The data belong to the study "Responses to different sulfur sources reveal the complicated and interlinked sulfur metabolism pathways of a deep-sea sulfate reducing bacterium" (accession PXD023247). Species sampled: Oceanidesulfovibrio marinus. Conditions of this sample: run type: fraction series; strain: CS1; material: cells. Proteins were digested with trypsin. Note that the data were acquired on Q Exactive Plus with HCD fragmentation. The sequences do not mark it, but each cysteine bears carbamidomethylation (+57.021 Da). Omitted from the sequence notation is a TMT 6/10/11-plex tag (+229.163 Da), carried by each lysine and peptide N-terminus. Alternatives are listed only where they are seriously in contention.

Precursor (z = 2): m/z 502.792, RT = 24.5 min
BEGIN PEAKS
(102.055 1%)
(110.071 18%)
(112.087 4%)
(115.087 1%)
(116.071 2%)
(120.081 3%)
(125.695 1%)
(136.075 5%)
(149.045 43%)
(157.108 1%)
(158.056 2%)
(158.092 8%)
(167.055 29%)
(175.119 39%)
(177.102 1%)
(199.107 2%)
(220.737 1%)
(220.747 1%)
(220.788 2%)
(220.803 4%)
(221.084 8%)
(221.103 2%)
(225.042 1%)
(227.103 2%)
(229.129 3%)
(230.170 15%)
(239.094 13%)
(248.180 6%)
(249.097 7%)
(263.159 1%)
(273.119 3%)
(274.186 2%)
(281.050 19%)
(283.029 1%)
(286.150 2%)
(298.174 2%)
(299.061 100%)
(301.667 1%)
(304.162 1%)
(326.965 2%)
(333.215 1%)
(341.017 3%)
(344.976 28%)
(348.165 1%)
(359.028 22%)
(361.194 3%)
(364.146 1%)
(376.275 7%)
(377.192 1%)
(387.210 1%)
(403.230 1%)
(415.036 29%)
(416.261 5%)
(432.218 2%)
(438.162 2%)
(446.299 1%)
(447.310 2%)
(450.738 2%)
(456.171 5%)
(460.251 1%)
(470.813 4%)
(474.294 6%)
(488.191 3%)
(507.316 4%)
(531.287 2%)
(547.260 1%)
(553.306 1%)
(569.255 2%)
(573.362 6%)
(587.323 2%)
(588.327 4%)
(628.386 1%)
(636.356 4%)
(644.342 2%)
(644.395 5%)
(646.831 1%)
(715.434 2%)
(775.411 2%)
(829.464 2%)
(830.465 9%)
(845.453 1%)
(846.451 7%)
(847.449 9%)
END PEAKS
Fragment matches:
175.119 → y1 +R
432.218 → y4 +AAD
531.287 → y5 +V
474.294 → b2 +ML
573.362 → b3 +V
644.395 → b4 +A
715.434 → b5 +A
830.465 → b6 +D
157.108 → y1-H2O
158.092 → y1-NH3
273.119 → y2-NH3
333.215 → a1
446.299 → a2
112.087 → immonium R-NH3
230.170 → intact tag
Proposed peptides:
#1 MLVAADR | high, 95%
Elemental formula: C40[13C]4H78N11[15N]O12S
Monoisotopic mass: 1003.5687 Da
Matched intensity: 19%
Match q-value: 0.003
Precursor neutral mass: 1003.569 Da
Order not shown by the fragments: M1-L2